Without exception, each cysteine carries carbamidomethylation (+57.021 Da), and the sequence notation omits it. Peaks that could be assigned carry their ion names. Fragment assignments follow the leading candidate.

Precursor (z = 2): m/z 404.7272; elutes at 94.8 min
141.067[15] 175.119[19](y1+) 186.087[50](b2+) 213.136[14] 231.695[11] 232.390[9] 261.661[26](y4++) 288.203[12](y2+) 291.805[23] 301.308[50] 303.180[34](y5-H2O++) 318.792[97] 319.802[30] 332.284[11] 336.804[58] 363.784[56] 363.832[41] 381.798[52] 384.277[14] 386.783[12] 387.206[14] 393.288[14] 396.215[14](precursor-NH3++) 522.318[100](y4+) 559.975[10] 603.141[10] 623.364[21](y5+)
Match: ANTPHLR (confidence 0.90)
Mods: none | Chemical formula: C34H57N13O10 | Calculated mass: 807.4351 Da | Precursor mass error: +5.8 ppm | Share of listed intensity explained: 34% | Cleavages seen: 4 of 6 | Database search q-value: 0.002 | Species: Homo sapiens | Measured neutral mass: 807.440 Da | Peptide ends: one end was not made by the enzyme | Order taken from the database: A1-N2, P4-H5

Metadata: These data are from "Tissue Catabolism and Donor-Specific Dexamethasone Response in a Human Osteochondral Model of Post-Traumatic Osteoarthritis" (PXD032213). organism=Homo sapiens. Recorded for this sample: material: articular cartilage; clinical group: normal (Collins grade 0-1); treatment: no treatment; time: 21 days culture; medium: low-glucose phenol red-free DMEM. Digested with trypsin. Setup: Q Exactive HF-X, HCD.